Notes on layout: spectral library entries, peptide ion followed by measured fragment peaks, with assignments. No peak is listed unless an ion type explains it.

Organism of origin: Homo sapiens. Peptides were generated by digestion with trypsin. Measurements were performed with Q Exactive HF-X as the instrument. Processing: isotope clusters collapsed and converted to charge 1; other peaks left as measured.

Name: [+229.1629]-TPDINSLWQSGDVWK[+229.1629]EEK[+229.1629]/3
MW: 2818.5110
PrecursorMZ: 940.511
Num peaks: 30
159.092 166 immonium W
213.087 77 int PD
230.170 563 whole tag
303.222 130 a1
331.218 327 b1
376.276 170 y1
505.318 92 y2
543.298 277 b3
634.361 97 y3
656.382 62 b4
770.424 81 b5
839.447 78 b6-H2O
857.458 99 b6
952.531 49 b7-H2O
970.541 137 b7
991.617 81 y4
1156.620 86 b8
1177.699 185 y5
1276.768 370 y6
1448.816 79 y8
1535.846 203 y9
1543.761 75 b12
1646.878 97 y10-NH3
1663.904 130 y10
1849.984 189 y11
1963.071 47 y12
2164.148 53 y14
2277.230 103 y15
2489.308 205 y17
2819.515 999 prec
Match probability: 99%

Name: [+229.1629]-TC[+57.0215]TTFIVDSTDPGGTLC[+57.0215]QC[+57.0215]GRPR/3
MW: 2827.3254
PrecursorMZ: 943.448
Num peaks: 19
120.081 13 immonium F
175.119 13 y1
230.170 46 whole tag
272.171 43 y2
331.218 12 b1
592.295 17 b3
631.296 11 y11++
693.343 35 b4
812.417 15 a5
840.412 98 b5
916.388 14 y7-NH3
953.497 54 b6
1052.560 32 b7
1167.592 51 b8
1244.561 11 y11-NH3
1341.614 145 y12-NH3
1358.640 999 y12
1470.695 91 b11
1661.744 47 y15
Match probability: 99%

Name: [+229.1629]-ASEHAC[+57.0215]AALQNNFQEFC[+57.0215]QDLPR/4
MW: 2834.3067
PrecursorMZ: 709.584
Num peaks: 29
101.071 91 immonium Q
110.071 95 immonium H
120.081 386 immonium F
175.119 122 y1
230.170 144 whole tag
255.145 75 y2-NH3
272.172 226 y2
327.674 136 b4++
385.256 195 y3
404.123 55 int C[+57.0215]QD
500.282 56 y4
517.282 88 b3
628.342 67 y5
654.341 74 b4
725.379 150 b5
788.372 122 y6
857.414 118 a6
885.409 341 b6
935.440 151 y7
956.446 586 b7
999.488 64 a8
1027.484 999 b8
1064.483 150 y8
1112.573 57 a9
1140.568 243 b9
1192.542 93 y9
1268.626 136 b10
1382.670 79 b11
1496.709 55 b12
Match probability: 99%